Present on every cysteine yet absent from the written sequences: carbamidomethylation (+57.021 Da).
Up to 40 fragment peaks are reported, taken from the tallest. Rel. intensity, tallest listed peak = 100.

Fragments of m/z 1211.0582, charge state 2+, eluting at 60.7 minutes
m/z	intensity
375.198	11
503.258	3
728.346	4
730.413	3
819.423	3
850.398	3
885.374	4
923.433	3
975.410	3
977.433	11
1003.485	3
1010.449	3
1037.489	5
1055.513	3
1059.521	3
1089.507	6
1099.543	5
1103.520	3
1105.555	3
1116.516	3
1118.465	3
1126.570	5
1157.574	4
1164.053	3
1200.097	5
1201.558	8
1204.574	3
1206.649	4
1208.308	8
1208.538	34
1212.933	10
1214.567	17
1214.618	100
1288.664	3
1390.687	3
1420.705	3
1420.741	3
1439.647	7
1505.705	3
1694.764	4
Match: AAEDVLEGMDSTLTQEEAGVAER
Posterior probability: 90%
Other contenders: none close
Molecular formula: C98H161N27O42S
Calculated mass: 2420.1013 Da
Matched intensity: 10%
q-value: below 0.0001
Measured neutral mass: 2420.102 Da
Stretches of unproven order: A1-E7, G8-M9, T12-L13, T14-V20, A21-R23
Fragment assignments:
mz,ion
375.198,y3
1089.507,y10
728.346,b7
1390.687,y13
1505.705,y14
1118.465,b11

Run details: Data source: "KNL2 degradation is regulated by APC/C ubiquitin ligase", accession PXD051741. Sample source (organism): Arabidopsis thaliana. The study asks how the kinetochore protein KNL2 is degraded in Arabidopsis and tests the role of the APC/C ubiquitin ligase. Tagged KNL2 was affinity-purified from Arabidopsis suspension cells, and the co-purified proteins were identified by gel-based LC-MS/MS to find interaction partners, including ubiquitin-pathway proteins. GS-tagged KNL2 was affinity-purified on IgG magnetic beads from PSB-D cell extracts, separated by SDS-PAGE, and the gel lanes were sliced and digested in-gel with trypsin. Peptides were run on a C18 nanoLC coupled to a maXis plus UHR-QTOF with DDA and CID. Recorded for this sample: extract: IgG bead affinity purification, in-gel tryptic digest. Peptides were generated by digestion with trypsin. Source instrument: maXis.